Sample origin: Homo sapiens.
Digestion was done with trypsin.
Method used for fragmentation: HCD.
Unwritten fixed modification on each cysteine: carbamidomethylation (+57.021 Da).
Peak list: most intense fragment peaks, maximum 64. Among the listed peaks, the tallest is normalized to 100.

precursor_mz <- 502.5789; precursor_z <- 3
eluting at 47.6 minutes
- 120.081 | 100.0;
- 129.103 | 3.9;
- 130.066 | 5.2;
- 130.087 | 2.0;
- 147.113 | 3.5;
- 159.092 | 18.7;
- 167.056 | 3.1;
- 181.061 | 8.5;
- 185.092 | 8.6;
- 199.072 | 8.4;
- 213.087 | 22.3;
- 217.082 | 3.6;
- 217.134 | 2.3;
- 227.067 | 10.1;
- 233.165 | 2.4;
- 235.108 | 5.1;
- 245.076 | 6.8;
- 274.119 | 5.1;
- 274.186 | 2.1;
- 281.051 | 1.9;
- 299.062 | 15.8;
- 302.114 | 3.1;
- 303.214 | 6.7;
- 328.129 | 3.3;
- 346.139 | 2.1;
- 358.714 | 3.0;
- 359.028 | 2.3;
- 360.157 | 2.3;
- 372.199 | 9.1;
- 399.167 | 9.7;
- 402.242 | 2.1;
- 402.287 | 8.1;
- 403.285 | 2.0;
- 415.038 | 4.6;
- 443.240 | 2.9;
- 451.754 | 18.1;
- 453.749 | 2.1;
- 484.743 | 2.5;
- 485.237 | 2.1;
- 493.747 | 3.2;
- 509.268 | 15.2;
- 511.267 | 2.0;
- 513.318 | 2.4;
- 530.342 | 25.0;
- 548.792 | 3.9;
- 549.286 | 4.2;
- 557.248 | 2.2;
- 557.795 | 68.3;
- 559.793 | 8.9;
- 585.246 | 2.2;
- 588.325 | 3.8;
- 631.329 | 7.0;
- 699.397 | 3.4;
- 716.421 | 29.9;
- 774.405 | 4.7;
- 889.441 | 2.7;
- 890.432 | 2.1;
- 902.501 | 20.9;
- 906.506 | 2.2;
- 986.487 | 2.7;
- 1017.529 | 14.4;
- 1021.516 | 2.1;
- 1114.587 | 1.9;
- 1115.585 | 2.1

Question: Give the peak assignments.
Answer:
- y1, 147.11
- y2, 303.21
- y3, 402.29
- y4, 530.34
- y5, 716.42
- y5(2+), 358.71
- y6, 902.50
- y6(2+), 451.75
- y7, 1017.53
- y7(2+), 509.27
- y8, 1114.59
- y8(2+), 557.80
- y8(3+), 372.20
- y9(2+), 631.33
- b2, 245.08
- y1-H2O, 129.10
- y1-NH3, 130.09
- y4-NH3, 513.32
- y5-NH3, 699.40
- y6-NH3(2+), 443.24
- y8-H2O(2+), 548.79
- y8-NH3(2+), 549.29
- b2-H2O, 227.07
- a2, 217.08
- int. PD-CO, 185.09
- int. PD, 213.09
- int. DW-CO, 274.12
- int. DW, 302.11
- int. DFP, 360.16
- int. PDW, 399.17
- int. PDWW, 585.25
- immonium F, 120.08
- immonium W, 159.09
- y8+i, 1115.59

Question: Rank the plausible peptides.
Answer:
1. EDFPDWWQVRK, 99%